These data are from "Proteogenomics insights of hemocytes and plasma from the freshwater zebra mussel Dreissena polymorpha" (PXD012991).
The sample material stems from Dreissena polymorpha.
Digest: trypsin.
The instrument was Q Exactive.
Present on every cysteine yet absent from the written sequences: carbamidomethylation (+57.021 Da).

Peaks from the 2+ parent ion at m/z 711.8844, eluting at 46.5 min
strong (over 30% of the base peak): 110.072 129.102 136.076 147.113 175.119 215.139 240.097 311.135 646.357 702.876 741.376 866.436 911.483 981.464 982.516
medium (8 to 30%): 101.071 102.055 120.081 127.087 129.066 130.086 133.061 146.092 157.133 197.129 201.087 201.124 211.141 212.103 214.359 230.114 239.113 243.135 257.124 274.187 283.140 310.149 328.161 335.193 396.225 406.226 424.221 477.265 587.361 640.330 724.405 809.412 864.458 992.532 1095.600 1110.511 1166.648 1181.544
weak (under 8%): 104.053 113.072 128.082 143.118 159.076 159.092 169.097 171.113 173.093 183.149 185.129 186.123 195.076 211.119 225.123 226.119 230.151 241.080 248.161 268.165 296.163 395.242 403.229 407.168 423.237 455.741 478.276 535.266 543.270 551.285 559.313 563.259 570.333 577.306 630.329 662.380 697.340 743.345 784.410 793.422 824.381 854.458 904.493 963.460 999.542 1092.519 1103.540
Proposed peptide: QQAIAGITYAASTK [0.99]
PTMs: none
Chemical formula: C62H103N17O21
Theoretical neutral mass: 1421.7514 Da
Error: +2.0 ppm
Share of listed intensity explained: 55%
Protein match: Amine oxidase domain-containing protein (DPMN_036976, A0A9D4MCL2)
Protein's organism: Dreissena polymorpha
Neutral mass: 1421.754 Da
Peak labels: [(147.113, "y1"), (248.161, "y2"), (335.193, "y3"), (406.226, "y4"), (477.265, "y5"), (640.330, "y6"), (741.376, "y7"), (854.458, "y8"), (911.483, "y9"), (982.516, "y10"), (1095.600, "y11"), (1166.648, "y12"), (257.124, "b2"), (328.161, "b3"), (129.102, "y1-H2O"), (130.086, "y1-NH3"), (230.151, "y2-H2O"), (239.113, "b2-H2O"), (240.097, "b2-NH3"), (310.149, "b3-H2O"), (311.135, "b3-NH3"), (423.237, "b4-H2O"), (424.221, "b4-NH3"), (551.285, "b6-H2O"), (101.071, "a1"), (702.876, "precursor-H2O++"), (129.066, "int AG"), (143.118, "int GI-CO"), (157.133, "int AI-CO"), (159.076, "int AS"), (171.113, "int GI"), (185.129, "int AI"), (197.129, "int IT-H2O"), (212.103, "int AAS-H2O"), (215.139, "int IT"), (230.114, "int AAS"), (136.076, "imm Y")]
Probable second peptide in the scan: ELAEDGYSGVEVR, 2+, precursor 712.34. Ions: y1 175.119, b2 243.135, y2 274.187, y3 403.229, y7 809.412, y8 866.436, y9 981.464, y10 1110.511, y11 1181.544